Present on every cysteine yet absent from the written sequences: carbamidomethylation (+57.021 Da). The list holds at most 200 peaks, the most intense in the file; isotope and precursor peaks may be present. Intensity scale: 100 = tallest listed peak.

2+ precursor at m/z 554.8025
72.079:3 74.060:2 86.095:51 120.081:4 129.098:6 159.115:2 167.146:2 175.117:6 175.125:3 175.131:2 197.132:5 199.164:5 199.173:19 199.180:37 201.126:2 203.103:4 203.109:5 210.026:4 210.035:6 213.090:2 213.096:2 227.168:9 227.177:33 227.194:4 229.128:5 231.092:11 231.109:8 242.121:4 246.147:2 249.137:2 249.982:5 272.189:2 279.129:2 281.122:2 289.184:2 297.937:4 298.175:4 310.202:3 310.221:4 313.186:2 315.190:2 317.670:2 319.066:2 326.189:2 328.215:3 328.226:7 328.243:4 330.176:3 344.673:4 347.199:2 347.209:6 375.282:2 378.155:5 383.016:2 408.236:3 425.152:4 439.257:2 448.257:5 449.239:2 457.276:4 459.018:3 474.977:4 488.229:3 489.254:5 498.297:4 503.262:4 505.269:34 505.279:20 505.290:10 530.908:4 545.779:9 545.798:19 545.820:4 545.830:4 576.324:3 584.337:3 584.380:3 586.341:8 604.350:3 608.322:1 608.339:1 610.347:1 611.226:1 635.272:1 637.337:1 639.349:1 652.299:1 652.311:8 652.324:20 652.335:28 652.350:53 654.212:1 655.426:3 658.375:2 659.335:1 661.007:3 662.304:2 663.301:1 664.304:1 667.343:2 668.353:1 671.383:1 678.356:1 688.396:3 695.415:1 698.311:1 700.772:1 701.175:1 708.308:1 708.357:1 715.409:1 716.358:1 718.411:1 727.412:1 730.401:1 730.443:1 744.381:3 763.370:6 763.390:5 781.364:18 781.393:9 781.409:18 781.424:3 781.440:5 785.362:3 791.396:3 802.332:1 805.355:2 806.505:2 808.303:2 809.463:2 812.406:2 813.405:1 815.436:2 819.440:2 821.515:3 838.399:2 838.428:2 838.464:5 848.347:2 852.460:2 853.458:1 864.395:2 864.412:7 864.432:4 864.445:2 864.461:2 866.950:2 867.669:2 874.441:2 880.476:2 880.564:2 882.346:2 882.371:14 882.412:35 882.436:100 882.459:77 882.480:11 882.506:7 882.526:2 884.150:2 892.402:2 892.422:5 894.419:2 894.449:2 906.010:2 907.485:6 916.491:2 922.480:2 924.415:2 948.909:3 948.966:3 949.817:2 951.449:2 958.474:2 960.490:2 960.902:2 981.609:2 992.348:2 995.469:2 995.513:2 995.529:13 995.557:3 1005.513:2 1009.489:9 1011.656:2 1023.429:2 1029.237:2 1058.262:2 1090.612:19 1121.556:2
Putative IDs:
1. LLTEFGTTAR (confidence 0.99)
Formula: C49H81N13O16; Calculated monoisotopic mass: 1107.5924 Da; Precursor error: -1.8 ppm; Explained intensity: 35%; Cleavages seen: 8 of 9; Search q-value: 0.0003; Precursor neutral mass: 1107.590 Da
Ion assignments:
74.060	imm T
86.095	imm L/I
120.081	imm F
175.117	y1
199.180	a2
227.177	b2
229.128	y2-NH3
317.670	y6-H2O++
328.226	b3
330.176	y3-NH3
347.199	y3
439.257	b4-H2O
448.257	y4
457.276	b4
489.254	y9-H2O++
505.269	y5
545.798	precursor-H2O++
652.335	y6
744.381	b7-H2O
763.370	y7-H2O
781.393	y7
864.412	y8-H2O
882.436	y8
916.491	b9-H2O
995.529	y9

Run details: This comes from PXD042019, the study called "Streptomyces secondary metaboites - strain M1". The sample under study is from Streptomyces globisporus. Mycelium sonicated in ammonium bicarbonate, TCA/acetone precipitation, reduction, alkylation, trypsin/Lys-C digestion; microflow C18 LC (90 min gradient) on TripleTOF 5600, positive ESI, data-dependent acquisition. Sample details: strain: M1 (rhizosphere isolate); material: mycelium (intracellular proteins); time: 3 days; extract: tryptic/Lys-C peptides of TCA-precipitated protein. The digestion used trypsin. Acquisition instrument: TripleTOF 5600.